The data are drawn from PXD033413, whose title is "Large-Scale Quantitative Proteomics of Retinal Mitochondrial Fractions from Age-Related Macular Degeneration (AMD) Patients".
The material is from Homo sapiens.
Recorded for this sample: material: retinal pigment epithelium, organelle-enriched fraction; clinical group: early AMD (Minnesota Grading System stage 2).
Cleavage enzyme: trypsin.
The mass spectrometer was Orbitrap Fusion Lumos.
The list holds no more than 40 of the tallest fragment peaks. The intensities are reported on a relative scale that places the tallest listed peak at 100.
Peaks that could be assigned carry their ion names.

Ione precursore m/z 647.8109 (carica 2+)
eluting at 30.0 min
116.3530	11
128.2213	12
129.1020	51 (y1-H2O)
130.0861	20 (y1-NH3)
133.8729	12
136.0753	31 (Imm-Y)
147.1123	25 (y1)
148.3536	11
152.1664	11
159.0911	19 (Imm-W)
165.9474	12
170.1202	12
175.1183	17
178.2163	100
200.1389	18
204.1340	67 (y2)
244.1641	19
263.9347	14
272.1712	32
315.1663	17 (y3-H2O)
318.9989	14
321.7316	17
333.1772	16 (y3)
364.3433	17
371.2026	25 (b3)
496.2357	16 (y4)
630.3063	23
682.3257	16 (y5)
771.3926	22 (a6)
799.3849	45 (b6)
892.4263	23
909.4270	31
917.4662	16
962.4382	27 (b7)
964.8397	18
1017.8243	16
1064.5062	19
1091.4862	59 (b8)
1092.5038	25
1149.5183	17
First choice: RVDQNWYEGK
Confidence: near certain, 99%
Formula: C57H83N17O18
Theoretical neutral mass: 1293.6102 Da
Intensity explained: 47%
Backbone bonds with an ion: 6 of 9
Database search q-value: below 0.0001
Source protein: Sorbin and SH3 domain-containing protein 2 (SORBS2, O94875)
Location: 970-979